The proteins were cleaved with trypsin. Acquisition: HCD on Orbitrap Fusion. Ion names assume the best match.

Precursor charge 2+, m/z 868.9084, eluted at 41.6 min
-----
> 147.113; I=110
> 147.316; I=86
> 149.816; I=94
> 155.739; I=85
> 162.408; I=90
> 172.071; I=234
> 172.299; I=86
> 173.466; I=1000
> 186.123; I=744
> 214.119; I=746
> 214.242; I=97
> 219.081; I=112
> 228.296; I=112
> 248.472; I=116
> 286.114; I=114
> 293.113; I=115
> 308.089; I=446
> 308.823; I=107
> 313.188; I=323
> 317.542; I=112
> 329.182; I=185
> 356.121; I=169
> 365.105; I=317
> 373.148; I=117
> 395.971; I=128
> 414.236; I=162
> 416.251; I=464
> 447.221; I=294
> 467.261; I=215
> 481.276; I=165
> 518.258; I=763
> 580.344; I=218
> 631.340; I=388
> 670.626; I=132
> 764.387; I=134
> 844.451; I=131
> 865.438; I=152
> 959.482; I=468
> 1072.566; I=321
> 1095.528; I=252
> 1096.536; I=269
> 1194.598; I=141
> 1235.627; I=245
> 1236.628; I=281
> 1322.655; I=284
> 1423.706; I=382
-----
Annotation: 147.113 [y(1)] | 447.221 [y(4)] | 518.258 [y(5)] | 631.340 [y(6)] | 844.451 [y(8)] | 959.482 [y(9)] | 1072.566 [y(10)] | 1235.627 [y(11)] | 172.071 [b(2)] | 286.114 [b(3)] | 373.148 [b(4)] | 356.121 [b(4)-NH3] | 1236.628 [y(11) M+1]
Proposed sequence: NGNSEYLDNVIAGNEK
Est. probability: 99%
Alternative assignments: none close
Modified residues: none | Explained intensity: 31% | Bonds covered: 11 of 15 | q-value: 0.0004 | Measured neutral mass: 1735.802 Da | Order not shown by the fragments: N1-G2, N9-V10, G13-E15